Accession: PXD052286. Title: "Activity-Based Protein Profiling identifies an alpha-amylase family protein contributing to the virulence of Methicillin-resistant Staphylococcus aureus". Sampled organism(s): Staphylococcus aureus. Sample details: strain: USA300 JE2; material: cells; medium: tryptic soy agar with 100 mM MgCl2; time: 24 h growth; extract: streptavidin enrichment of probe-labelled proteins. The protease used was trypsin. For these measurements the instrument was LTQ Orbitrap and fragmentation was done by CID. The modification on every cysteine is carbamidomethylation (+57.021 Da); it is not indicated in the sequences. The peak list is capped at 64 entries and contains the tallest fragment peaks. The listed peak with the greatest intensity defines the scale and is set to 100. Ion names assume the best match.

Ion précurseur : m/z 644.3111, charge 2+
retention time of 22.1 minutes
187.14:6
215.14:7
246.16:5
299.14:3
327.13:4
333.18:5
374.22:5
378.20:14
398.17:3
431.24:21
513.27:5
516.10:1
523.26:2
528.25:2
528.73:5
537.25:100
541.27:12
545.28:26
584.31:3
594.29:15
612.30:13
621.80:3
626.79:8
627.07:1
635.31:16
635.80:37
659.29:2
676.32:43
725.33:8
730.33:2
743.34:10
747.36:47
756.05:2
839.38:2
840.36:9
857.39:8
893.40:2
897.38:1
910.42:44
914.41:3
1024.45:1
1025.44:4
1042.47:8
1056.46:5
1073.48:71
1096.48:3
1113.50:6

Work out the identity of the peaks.
y2: 246.16
y3: 374.22
y4: 431.24
y5: 545.28
y6: 676.32
y7: 747.36
y8: 910.42
y9: 1073.48
y9++: 537.25
b2: 215.14
b3: 378.20
b4: 541.27
b5: 612.30
b6: 743.34
b7: 857.39
b8: 914.41
b9: 1042.47
b10: 1113.50
y5-NH3: 528.25
y6-NH3: 659.29
y7-NH3: 730.33
y8-NH3: 893.40
y9-NH3: 1056.46
y9-NH3++: 528.73
b4-H2O: 523.26
b5-H2O: 594.29
b6-H2O: 725.33
b7-H2O: 839.38
b7-NH3: 840.36
b8-NH3: 897.38
b9-H2O: 1024.45
b9-NH3: 1025.44
b10-NH3: 1096.48
a2: 187.14
a4: 513.27
a5: 584.31
parent-H2O++: 635.31
parent-NH3++: 635.80
int(YY-CO): 299.14
int(YY): 327.13
int(YYA): 398.17

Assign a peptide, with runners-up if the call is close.
TIYYAMNGQAR (0.99)

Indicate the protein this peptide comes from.
Pyruvate carboxylase (pycA, A0A0H3JRU9), residues 1043 to 1053.

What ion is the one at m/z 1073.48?
You are looking at y9 at m/z 1073.48, which corresponds to the last 9 residues (YYAMNGQAR), charge 1+.

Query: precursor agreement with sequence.
Taking 644.3112 as the calculated m/z, the error equals -0.1 ppm.